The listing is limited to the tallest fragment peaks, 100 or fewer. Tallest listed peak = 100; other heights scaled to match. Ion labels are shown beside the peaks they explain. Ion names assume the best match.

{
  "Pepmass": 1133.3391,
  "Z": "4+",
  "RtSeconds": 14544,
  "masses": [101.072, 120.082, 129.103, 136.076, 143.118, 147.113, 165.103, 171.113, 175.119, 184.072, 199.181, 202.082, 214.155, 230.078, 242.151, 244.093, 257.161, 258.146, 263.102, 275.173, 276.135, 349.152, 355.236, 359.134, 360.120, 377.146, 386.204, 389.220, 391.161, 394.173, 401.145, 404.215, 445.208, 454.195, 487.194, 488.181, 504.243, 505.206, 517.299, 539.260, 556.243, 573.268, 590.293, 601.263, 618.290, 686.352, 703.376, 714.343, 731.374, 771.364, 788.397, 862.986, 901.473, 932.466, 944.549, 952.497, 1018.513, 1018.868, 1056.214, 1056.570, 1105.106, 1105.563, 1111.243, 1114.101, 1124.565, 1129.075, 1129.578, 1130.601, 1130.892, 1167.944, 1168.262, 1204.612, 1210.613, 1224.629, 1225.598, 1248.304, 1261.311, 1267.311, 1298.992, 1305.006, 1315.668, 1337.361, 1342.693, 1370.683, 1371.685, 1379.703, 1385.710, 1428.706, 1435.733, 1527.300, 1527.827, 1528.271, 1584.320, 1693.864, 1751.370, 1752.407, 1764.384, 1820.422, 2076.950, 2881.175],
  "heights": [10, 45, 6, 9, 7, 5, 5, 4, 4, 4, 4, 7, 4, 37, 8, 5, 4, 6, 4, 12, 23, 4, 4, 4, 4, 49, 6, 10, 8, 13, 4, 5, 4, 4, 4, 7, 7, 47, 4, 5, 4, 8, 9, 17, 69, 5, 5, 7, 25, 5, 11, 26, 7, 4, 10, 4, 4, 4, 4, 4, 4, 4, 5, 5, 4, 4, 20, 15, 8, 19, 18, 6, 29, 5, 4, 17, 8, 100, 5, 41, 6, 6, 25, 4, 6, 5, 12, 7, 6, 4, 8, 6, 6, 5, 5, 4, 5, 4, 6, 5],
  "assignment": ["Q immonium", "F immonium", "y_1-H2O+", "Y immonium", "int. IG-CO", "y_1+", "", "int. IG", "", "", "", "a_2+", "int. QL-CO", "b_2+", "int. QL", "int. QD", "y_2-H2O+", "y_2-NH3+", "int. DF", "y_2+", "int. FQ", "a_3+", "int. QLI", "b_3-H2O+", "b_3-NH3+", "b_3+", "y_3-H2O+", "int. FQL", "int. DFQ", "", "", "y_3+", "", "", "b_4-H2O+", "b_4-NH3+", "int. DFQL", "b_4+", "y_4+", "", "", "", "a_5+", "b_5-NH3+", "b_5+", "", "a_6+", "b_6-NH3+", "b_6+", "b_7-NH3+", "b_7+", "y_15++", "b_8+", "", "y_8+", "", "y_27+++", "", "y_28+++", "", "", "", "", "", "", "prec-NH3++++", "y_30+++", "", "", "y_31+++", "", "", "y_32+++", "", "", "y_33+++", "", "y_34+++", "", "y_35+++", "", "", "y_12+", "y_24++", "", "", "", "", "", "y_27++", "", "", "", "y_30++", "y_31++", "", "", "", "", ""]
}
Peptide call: NDFQLIGIQDGYLSLLQDSGEVREDLRLPEGDLGKEIEQK
Match probability: 90%
Chemical formula: C197H317N53O69; Monoisotopic mass: 4529.2926 Da; Precursor error: +7.7 ppm; Intensity explained: 76%; Bond coverage: 19 of 39; Precursor neutral mass: 4529.327 Da; Stretches of unproven order: N1-D2, G11-Y12, S14-L16, Q17-D25, L26-L28, P29-D32, L33-E36

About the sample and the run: The sample material stems from Homo sapiens. Peptides were generated by digestion with trypsin. Precursors were fragmented using HCD.